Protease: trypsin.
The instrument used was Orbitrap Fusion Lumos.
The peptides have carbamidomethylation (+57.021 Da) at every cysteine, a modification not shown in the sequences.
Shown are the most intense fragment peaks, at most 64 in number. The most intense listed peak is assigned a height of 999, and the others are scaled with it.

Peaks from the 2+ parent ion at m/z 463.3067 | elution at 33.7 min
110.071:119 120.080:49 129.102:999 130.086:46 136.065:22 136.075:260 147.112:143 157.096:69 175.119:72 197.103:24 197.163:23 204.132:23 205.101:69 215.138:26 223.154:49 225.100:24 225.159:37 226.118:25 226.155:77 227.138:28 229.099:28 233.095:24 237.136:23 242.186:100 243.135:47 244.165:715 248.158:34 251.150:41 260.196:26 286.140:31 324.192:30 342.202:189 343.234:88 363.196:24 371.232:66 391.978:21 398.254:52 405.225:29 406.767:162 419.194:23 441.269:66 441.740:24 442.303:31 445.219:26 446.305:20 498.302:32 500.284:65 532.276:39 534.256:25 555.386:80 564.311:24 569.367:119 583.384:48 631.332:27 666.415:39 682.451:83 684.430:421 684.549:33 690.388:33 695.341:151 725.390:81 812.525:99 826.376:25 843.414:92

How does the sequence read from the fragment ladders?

The precursor is at m/z 463.3067, its charge is 2+, and its neutral mass is 924.599 Da.

Start at 19.018 (water plus a proton) and follow the y series from the C-terminus:
y1 147.112: +128.094 = K
y2 244.165: +97.053 = P
y3 343.234: +99.069 = V
y4 442.303: +99.069 = V
y5 555.386: +113.083 = L/I
y6 684.430: +129.044 = E
y7 812.525: +128.095 = K
Interval from the last y ion to the full peptide (MH+): 113.08 = L/I

The b series goes from the N-terminus, and its starting value is a proton (1.007):
b2 242.186: +241.179 = a gap that could be K + L/I
b3 371.232: +129.046 = E
b5 583.384: +212.152 = a gap that could be L/I + V
b6 682.451: +99.067 = V
Remainder from the last b ion to MH+ minus water: 225.14 = a gap that could be K + P

Assigned peptide LKELVVPK, theoretical mass 924.601 Da. Note that the steps do not separate L from I.

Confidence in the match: 0.99
Interpreted peaks: y1-18 at 129.102; y1-17 at 130.086; y1 at 147.112; b2-17 at 225.159; y2-18 at 226.155; y2-17 at 227.138; b2 at 242.186; y2 at 244.165; int ELV-18 at 324.192; int ELV at 342.202; y3 at 343.234; b3 at 371.232; y7-17^2+ at 398.254; y7^2+ at 406.767; int ELVV at 441.269; y4 at 442.303; y5 at 555.386; b5 at 583.384; y6-18 at 666.415; b6 at 682.451; y6 at 684.430; y7 at 812.525